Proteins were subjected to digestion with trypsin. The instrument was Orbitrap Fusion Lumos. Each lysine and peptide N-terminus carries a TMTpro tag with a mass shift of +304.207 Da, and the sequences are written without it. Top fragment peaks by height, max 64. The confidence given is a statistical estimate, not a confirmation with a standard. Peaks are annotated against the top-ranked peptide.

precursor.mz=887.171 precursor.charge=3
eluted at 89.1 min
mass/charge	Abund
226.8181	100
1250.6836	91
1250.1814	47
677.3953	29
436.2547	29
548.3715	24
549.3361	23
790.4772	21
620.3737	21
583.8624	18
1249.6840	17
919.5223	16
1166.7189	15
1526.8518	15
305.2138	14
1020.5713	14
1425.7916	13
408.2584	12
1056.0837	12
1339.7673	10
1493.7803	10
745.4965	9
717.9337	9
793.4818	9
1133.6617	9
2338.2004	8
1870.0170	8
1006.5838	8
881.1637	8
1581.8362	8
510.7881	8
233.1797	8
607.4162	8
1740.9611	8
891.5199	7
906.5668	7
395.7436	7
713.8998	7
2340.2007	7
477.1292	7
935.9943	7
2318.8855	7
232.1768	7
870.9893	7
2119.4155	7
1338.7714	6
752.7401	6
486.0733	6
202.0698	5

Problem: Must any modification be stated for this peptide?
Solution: Nope.

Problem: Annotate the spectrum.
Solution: y2 (607.4162), y4 (793.4818), y5 (906.5668), y7 (1166.7189), y7²⁺ (583.8624), y9 (1338.7714), y10 (1425.7916), y11 (1526.8518), y13 (1740.9611), y13²⁺ (870.9893), y14 (1870.0170), y17²⁺ (1056.0837), b1 (436.2547), b2 (549.3361), b3 (620.3737), b4 (677.3953), b5 (790.4772), b6 (919.5223), b7 (1020.5713), b8 (1133.6617), b12 (1493.7803), a1 (408.2584), precursor-H2O³⁺ (881.1637), intact tag (305.2138), y9 isotope (1339.7673)

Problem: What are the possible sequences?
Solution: MIAGLETITSGDLFIGEKR
Confidence: high